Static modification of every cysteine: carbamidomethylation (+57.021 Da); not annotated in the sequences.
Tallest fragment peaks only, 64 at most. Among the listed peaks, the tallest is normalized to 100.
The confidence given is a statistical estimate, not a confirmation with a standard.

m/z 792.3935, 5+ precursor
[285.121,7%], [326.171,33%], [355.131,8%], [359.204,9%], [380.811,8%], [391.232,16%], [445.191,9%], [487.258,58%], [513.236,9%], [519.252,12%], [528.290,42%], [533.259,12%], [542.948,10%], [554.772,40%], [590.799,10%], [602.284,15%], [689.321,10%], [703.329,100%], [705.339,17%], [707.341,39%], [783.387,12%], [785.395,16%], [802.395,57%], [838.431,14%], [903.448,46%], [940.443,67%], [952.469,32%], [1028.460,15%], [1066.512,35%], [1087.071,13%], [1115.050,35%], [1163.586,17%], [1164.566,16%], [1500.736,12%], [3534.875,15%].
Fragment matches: 359.20 (y(3)), 487.26 (y(4)), 602.28 (y(5)), 703.33 (y(6)), 802.40 (y(7)), 903.45 (y(8)), 1066.51 (y(9)), 952.47 (y(17)^2+), 1115.05 (y(20)^2+), 528.29 (b(5)), 940.44 (b(9)), 519.25 (b(10)^2+), 554.77 (b(11)^2+), 707.34 (b(14)^2+), 1500.74 (y(28)-NH3^2+), 326.17 (internal PLD), 391.23 (internal PPPV)
Potential peptides:
1. HPPPVPAEDPAAFSMLAPLDPLGHNYGVYTVTDQSPR at M+1 [high]
Mods: none; Elemental formula: C179H266N46O54S; Calculated monoisotopic mass: 3955.9203 Da; Protein: Cartilage intermediate layer protein 2 (CILP2, Q8IUL8); Position in protein: 1034-1070; Protein's organism: Homo sapiens; Order not fixed by the main ion series: H1-V5, P6-D9, A12-S14, M15-A17, P18-D20, P21-V28, S35-R37

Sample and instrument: The biological source of the sample is Homo sapiens. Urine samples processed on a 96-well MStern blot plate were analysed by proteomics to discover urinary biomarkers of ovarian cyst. Conditions of this sample: material: urine; method: MStern blot, Q Exactive, 75 min gradient, DDA. Protein digestion was performed with trypsin. Fragmentation mode: HCD.